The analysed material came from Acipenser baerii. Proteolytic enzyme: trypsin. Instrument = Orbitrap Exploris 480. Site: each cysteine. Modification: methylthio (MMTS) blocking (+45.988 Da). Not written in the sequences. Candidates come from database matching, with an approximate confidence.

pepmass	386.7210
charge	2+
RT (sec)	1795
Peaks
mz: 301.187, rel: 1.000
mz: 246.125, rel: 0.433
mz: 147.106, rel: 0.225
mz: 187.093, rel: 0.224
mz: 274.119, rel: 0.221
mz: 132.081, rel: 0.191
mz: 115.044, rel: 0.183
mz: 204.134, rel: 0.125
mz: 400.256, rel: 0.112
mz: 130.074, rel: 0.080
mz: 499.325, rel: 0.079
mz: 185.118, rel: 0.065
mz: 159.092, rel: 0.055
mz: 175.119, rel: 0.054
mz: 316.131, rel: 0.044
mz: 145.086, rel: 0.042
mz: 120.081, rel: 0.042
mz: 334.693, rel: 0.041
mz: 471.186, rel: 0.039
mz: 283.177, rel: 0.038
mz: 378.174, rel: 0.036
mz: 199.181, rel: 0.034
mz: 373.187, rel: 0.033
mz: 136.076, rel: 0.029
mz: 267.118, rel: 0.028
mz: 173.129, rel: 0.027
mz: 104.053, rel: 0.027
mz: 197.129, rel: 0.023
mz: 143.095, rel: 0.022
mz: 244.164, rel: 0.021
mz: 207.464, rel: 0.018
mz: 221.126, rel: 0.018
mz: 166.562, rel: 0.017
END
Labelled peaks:
204.134 → y2 +GK
301.187 → y3 +P
400.256 → y4 +V
499.325 → y5 +V
274.119 → b2 +SW
373.187 → b3 +V
283.177 → y3-H2O
334.693 → y6-NH3²⁺
246.125 → a2
197.129 → int. VP
159.092 → imm W
Leading candidate: SWVVPGK [0.90]
Formula: C37H57N9O9
Calculated mass: 771.4279 Da
Share of listed intensity explained: 60%
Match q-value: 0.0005
Source protein: Vitellogenin (EOD39_13742, A0A662YPA3)
Residues the ladder does not order: S1-W2, G6-K7